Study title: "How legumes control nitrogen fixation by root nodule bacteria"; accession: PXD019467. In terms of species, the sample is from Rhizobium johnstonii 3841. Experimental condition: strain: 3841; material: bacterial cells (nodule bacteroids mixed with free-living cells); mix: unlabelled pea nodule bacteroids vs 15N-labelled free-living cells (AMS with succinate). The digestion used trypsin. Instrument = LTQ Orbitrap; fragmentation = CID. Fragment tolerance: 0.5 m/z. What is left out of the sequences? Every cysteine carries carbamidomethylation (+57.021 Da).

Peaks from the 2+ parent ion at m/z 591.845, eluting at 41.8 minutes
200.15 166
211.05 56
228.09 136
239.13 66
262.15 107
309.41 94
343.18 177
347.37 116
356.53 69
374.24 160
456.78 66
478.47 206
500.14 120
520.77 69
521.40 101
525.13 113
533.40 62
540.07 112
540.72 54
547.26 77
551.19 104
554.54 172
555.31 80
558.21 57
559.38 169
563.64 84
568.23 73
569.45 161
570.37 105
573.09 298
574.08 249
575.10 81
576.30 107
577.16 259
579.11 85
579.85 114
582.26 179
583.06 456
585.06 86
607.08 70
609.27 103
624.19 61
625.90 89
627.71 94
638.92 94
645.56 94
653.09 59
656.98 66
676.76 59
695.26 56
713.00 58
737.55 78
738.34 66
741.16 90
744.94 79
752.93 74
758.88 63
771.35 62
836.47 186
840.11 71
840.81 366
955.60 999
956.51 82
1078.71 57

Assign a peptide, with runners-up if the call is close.
NIDPAILVTAR, 95%

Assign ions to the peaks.
ion	m/z
y5	559.38
y9	955.60
y9^2	478.47
b2	228.09
b3	343.18
b7	737.55
b8	836.47
b2-NH3	211.05
a2	200.15
precursor-H2O^2	583.06
y9 isotope	956.51